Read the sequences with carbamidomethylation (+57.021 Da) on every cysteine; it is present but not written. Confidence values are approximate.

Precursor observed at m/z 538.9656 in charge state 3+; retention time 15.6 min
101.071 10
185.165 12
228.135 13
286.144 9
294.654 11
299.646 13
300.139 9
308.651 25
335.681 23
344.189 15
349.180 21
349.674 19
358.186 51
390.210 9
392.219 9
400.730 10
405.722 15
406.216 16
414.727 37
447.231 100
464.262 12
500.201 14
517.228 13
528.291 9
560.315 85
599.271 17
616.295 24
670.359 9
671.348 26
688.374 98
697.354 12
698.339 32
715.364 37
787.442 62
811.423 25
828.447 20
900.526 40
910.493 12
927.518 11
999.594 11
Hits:
  QGHGHVVIVQIGSQR [confident, 99%]
PTMs: none
Elemental formula: C69H115N25O20
Mass error: -0.0 ppm
Matched intensity: 91%
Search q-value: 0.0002
Protein match: Chemotaxis protein CheA (VC_2063, Q9KQD7)
Taxon: Vibrio cholerae
Precursor neutral mass: 1613.875 Da
Ion assignments: 101.071 is a1; 228.135 is internal-VQ; 299.646 is b6-H2O++; 300.139 is b6-NH3++; 308.651 is b6++; 349.180 is b7-H2O++; 349.674 is b7-NH3++; 358.186 is b7++; 390.210 is y3; 405.722 is b8-H2O++; 406.216 is b8-NH3++; 414.727 is b8++; 447.231 is y4; 464.262 is b9++; 500.201 is b5-NH3; 517.228 is b5; 528.291 is b10++; 560.315 is y5; 599.271 is b6-NH3; 616.295 is b6; 670.359 is y6-H2O; 671.348 is y6-NH3; 688.374 is y6; 697.354 is b7-H2O; 698.339 is b7-NH3; 715.364 is b7; 787.442 is y7; 811.423 is b8-NH3; 828.447 is b8; 900.526 is y8; 910.493 is b9-NH3; 927.518 is b9; 999.594 is y9

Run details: This one is from Vibrio cholerae O1 biovar El Tor str. N16961. Experimental condition: strain: N16961; material: membrane fraction; fraction: gel band 10. The peptides result from digestion with trypsin. Run on Orbitrap Fusion Lumos.